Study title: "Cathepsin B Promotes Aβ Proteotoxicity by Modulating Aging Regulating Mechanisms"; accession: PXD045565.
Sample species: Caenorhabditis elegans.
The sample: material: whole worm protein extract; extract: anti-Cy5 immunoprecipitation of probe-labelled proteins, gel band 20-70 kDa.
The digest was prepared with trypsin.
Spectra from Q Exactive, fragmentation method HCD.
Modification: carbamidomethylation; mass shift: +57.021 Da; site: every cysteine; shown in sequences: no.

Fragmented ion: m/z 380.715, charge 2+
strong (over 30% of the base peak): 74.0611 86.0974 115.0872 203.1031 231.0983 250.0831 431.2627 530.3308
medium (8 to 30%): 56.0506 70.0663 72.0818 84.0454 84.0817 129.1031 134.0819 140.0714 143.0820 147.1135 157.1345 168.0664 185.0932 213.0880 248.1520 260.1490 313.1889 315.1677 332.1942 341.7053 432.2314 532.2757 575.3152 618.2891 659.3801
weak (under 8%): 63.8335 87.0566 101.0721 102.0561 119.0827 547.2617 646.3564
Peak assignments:
- y1, 147.1135
- y3, 332.1942
- y4, 431.2627
- y5, 530.3308
- y6, 659.3801
- b2, 231.0983
- y1-18, 129.1031
- y3-17, 315.1677
- b2-18, 213.0880
- a1, 74.0611
- a2, 203.1031
- int(VVN), 313.1889
- Imm-V, 72.0818
- Imm-E-18, 84.0454
- Imm-K-17, 84.0817
- Imm-N, 87.0566
- Imm-E, 102.0561
Candidate: TEVVNAK (0.99)
Mods: none
Formula: C32H57N9O12
Calculated mass: 759.4127 Da
Share of listed intensity explained: 55%
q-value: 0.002
Protein match: Malate dehydrogenase, mitochondrial (mdh-2, O02640)
Location: 239-245
Neutral mass: 759.415 Da
Termini: one end was not made by the enzyme